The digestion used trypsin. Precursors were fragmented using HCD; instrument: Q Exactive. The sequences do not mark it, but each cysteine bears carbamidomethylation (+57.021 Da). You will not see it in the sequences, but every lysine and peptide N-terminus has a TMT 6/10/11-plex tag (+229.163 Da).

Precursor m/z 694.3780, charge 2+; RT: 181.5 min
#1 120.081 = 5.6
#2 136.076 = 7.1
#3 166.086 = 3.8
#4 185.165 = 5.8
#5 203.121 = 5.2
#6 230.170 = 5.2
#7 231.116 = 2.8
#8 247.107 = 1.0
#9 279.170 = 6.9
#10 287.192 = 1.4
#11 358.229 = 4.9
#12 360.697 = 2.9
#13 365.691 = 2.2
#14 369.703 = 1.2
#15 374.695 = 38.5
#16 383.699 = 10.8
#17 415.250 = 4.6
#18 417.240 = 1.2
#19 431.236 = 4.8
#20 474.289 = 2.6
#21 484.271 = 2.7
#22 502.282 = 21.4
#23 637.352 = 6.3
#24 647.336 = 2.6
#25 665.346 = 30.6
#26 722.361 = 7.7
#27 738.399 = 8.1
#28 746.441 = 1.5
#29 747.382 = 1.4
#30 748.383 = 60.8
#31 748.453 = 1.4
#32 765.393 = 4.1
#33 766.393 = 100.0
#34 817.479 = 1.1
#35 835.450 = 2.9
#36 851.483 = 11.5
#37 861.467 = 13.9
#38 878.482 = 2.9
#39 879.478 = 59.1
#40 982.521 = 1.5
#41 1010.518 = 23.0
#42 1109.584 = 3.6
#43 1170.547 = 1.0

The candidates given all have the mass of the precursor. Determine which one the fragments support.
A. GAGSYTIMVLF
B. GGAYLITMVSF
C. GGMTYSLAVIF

GAGSYTIMVLF, candidate A. Matched b and y ions by option: 11 for A, 3 for B and 5 for C.

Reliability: high
Assigned peaks:
166.086	y1
279.170	y2
287.192	b1
358.229	b2
415.250	b3
502.282	b4
665.346	b5
766.393	b6
879.478	b7
1010.518	b8
1109.584	b9
484.271	b4-H2O
647.336	b5-H2O
748.383	b6-H2O
861.467	b7-H2O
474.289	a4
637.352	a5
738.399	a6
851.483	a7
982.521	a8
203.121	int MV-CO
231.116	int MV
120.081	imm F
136.076	imm Y
230.170	intact tag